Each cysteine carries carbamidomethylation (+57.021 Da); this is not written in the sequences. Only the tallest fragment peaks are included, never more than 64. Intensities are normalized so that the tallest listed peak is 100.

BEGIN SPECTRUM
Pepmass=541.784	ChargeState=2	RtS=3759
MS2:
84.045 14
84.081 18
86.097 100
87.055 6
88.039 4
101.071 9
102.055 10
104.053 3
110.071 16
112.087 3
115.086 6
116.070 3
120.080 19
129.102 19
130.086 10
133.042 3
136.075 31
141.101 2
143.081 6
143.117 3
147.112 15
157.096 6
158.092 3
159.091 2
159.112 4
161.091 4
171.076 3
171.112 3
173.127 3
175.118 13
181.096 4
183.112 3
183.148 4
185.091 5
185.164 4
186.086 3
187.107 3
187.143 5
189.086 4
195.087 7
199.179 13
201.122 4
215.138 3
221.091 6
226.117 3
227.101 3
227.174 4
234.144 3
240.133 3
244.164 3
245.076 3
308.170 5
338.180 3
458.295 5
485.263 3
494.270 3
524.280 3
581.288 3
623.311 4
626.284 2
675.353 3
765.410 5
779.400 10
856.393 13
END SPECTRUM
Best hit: LLSNMSVYR (probable)
Mods: none; Calculated monoisotopic mass: 1081.5590 Da; Share of listed intensity explained: 39%; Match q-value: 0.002; Protein: Plakophilin 1b (PKP1, A0A671YUV4); Protein positions: 160-168; Organism: Sparus aurata
Explained peaks: y1 at 175.118; y2 at 338.180; y4 at 524.280; y7 at 856.393; b2 at 227.174; y1-17 at 158.092; a2 at 199.179; imm. L/I at 86.097; imm. N at 87.055; imm. M at 104.053; imm. R-17 at 112.087; imm. Y at 136.075

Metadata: The analysed material came from Sparus aurata. Sample details: material: skin mucus; treatment: hypoxia. Proteins were cut into peptides with trypsin. The data come from Q Exactive.